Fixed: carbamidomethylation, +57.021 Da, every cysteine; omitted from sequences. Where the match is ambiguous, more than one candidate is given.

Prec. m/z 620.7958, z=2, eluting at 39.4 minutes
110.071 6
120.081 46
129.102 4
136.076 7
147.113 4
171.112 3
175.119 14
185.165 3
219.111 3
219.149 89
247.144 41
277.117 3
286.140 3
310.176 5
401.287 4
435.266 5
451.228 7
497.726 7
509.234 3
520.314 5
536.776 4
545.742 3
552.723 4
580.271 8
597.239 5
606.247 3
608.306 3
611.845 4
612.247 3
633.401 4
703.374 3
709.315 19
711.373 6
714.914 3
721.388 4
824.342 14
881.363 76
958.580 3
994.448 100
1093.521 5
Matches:
1. FVIGDEEFER, 99%
PTMs: none; Calculated monoisotopic mass: 1239.5772 Da; Matched intensity: 81%; Cleavages seen: 8 of 9; Neutral mass: 1239.577 Da; Residues the ladder does not order: F8-E9
Explained peaks:
- 175.119: y1+
- 451.228: y3+
- 580.271: y4+
- 709.315: y5+
- 824.342: y6+
- 881.363: y7+
- 994.448: y8+
- 497.726: y8++
- 1093.521: y9+
- 247.144: b2+
- 219.149: a2+
- 171.112: int(IG)
- 277.117: int(EF)
- 286.140: int(IGD)
- 120.081: imm. F

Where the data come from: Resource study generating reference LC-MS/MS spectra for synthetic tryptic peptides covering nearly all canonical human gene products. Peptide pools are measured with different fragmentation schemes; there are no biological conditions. Fragmentation: HCD. The peptides are synthetic standards.